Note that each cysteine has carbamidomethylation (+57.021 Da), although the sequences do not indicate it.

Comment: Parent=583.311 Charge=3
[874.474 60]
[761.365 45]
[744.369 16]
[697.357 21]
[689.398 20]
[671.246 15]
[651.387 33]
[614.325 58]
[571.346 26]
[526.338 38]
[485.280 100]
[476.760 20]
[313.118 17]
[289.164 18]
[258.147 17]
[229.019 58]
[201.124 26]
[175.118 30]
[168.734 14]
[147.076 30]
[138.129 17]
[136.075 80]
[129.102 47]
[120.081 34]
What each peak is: 175.12: y1 | 289.16: y2 | 485.28: y4 | 614.33: y5 | 761.37: y6 | 526.34: b5 | 689.40: b6 | 874.47: b8 | 697.36: y6-CH4SO | 136.08: imm. Y
ID: KGQLVYGQLM(ox)EPVNR (prob. 99%)
Formula: C76H126N22O23S
Intensity explained: 56%
From protein: Protein FAM171B (FAM171B, Q6P995)
Taxon: Homo sapiens
Measured neutral mass: 1746.911 Da
Residues whose order the peaks leave open: K1-V5, G7-Q8, P12-V13

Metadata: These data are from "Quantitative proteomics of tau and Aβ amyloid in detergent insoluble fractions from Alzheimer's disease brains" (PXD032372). Origin (species): Homo sapiens. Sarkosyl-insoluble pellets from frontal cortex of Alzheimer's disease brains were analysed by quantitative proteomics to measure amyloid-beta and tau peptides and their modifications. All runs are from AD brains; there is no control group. Recorded for this sample: material: frontal cortex; clinical group: Alzheimer's disease. The protease used was trypsin. The instrument was Orbitrap Eclipse, and the fragmentation method was HCD.